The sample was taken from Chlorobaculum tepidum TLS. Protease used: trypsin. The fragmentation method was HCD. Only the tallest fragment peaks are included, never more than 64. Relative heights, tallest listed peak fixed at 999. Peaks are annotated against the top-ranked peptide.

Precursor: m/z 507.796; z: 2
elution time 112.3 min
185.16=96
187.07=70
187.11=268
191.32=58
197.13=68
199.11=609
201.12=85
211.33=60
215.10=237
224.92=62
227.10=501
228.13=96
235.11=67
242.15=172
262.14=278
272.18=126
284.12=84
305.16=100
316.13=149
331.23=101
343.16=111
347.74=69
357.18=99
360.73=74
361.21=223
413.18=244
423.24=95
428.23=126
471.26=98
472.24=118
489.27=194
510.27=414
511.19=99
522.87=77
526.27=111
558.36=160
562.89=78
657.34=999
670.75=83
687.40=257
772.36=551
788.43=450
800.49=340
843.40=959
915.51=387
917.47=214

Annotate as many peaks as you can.
331.23 → y3 +ALK
558.36 → y5 +NL
687.40 → y6 +E
800.49 → y7 +L
915.51 → y8 +D
215.10 → b2 +VD
187.11 → a2

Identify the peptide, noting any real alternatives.
VDLENLALK - very strong, 99%
Probable co-eluting peptide: GLADFSTFR (2+, m/z 507.26): b3 242.15, b4 357.18, y3 423.24, y4 510.27, y5 657.34, y6 772.36, y7 843.40